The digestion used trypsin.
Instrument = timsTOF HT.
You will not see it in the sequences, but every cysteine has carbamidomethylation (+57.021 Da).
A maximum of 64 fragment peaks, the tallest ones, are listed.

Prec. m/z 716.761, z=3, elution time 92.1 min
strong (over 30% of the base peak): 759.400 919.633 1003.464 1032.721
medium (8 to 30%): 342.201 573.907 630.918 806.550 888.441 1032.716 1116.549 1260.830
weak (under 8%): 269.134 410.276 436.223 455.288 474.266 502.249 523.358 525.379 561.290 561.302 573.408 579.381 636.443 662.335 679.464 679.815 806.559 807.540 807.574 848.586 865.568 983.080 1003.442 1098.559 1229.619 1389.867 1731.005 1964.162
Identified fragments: 474.27 = y(4), 561.30 = y(5) +S, 662.34 = y(6) +T, 759.40 = y(7) +P, 888.44 = y(8) +E, 1003.46 = y(9) +D, 1116.55 = y(10) +L, 1229.62 = y(11) +L, 1964.16 = y(18), 525.38 = b(5), 806.55 = b(8) +PAL, 919.63 = b(9) +I, 1032.72 = b(10) +L, 573.41 = b(11)++ +L, 1260.83 = b(12) +D, 630.92 = b(12)++, 1389.87 = b(13) +E, 1098.56 = y(10)-H2O, 342.20 = internal LLD, 410.28 = internal LKPA, 455.29 = internal ILLD, 573.91 = b(11)++ isotope
Shortlist:
- ALVLKPALILLDEPTSALDR (99%)
Modified residues: none; Chemical formula: C98H170N24O29; Calculated monoisotopic mass: 2147.2566 Da; Backbone bonds with an ion: 11 of 19; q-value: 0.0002; Measured neutral mass: 2147.261 Da; Order not fixed by the main ion series: A1-L2, V3-K5, P6-L8, A17-R20